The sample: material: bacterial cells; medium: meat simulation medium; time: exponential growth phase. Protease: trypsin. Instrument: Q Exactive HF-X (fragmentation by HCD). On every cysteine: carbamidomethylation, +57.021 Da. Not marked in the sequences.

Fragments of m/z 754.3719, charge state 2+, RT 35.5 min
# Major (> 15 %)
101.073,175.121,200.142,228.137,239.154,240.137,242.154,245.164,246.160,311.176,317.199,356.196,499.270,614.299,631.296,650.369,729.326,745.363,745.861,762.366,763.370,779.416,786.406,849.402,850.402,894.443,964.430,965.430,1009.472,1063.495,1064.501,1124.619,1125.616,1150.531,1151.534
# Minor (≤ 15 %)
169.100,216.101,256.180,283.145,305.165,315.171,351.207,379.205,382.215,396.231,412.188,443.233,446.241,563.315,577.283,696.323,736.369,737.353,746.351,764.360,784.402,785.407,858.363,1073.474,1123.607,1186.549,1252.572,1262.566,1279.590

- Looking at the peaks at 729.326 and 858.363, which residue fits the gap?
  For a gap of 129.037, the match is glutamate (E), with residue mass 129.043.

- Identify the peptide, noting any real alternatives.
  VRQDDDESQIFR [very high, 99%]

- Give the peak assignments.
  {"101.073": "imm(Q)", "175.121": "y1", "239.154": "b2-NH3", "256.180": "b2", "305.165": "y2-NH3", "499.270": "b4", "614.299": "b5", "650.369": "y5", "696.323": "y11-NH3++", "729.326": "b6", "745.363": "parent-H2O++", "745.861": "parent-NH3++", "779.416": "y6", "858.363": "b7", "894.443": "y7", "1009.472": "y8", "1186.549": "b10", "1252.572": "y10"}

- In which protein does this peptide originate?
  DUF2479 domain-containing protein (CNY62_01455, A0A1D2L706, Brochothrix thermosphacta), residues 22 to 33 (not unique: other genes encoding it, 1).

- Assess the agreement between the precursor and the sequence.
  Referenced to the computed m/z of 754.3604, the error is +15.2 ppm.

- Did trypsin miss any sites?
  After R2; 1 in total.